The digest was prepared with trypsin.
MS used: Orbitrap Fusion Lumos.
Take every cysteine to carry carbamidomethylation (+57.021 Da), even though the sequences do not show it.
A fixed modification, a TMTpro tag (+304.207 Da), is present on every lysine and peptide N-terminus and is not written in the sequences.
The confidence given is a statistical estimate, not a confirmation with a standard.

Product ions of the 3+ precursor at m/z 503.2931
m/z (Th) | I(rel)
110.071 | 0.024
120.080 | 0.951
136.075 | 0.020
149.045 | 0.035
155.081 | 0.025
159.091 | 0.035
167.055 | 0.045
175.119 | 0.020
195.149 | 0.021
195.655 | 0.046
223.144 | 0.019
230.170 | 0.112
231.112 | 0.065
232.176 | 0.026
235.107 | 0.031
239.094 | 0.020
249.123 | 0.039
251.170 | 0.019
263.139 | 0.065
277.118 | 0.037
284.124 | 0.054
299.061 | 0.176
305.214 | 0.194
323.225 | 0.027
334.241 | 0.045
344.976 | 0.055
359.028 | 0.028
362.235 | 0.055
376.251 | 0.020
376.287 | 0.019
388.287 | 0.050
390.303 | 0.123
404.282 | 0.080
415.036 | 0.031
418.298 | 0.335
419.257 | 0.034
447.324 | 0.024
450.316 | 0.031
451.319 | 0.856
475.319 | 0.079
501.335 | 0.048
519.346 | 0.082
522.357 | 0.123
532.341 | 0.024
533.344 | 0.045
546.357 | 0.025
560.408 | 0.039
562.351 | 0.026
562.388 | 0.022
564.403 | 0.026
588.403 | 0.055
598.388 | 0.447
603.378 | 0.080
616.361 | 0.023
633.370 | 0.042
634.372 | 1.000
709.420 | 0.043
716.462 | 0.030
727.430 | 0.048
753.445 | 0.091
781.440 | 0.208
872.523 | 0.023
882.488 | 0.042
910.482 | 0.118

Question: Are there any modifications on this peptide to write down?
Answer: Nope.

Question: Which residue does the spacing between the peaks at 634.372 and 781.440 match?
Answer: The gap is 147.068, which matches phenylalanine (F), residue mass 147.068.

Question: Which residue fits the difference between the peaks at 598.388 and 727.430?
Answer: Gap 129.042: glutamate (E), residue mass 129.043.

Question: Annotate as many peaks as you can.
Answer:
mz,ion
120.080,immonium F
249.123,int(FE-CO)
277.118,int(FE)
305.214,whole tag
390.303,a1
418.298,b1
451.319,y1
501.335,b2-H2O
519.346,b2
598.388,y2
616.361,b3-H2O
634.372,b3
709.420,y3-H2O
727.430,y3
753.445,a4
781.440,b4
882.488,a5
910.482,b5

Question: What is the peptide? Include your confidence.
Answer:
* ITDFEFK (confidence 0.99)